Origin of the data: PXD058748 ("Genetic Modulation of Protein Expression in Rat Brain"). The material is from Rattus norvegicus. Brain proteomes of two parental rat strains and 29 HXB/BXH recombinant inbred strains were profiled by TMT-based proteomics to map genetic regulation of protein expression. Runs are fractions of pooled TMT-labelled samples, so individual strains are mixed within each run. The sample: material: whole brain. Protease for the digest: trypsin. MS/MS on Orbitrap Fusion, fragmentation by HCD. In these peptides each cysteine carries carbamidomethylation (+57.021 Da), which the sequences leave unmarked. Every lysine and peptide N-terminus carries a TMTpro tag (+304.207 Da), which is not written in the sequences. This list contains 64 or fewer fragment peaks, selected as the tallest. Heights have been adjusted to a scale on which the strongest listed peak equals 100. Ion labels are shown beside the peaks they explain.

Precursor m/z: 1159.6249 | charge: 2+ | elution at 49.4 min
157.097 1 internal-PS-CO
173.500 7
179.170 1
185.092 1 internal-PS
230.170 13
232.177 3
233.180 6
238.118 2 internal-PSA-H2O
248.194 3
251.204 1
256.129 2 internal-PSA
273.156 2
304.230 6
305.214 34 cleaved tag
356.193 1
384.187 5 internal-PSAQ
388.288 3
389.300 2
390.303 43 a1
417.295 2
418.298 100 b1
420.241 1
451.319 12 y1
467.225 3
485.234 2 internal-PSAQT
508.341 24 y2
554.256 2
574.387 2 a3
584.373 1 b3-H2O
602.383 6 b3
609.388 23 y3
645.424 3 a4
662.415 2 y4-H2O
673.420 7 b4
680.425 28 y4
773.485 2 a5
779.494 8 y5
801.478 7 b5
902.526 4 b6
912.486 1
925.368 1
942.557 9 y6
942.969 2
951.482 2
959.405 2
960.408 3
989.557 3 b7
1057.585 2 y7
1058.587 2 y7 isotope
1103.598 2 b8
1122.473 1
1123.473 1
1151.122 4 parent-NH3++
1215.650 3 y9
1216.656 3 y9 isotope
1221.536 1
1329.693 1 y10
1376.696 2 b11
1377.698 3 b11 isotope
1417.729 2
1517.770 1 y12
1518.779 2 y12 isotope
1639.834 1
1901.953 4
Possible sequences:
1. LPSAQTSNGTDYVATGK - very high
Mods: only the fixed ones
Precursor mass error: -2.5 ppm
Intensity explained: 82%
Taxon: Rattus norvegicus
Neutral mass: 2317.235 Da
Residues whose order the peaks leave open: P2-S3, G9-T10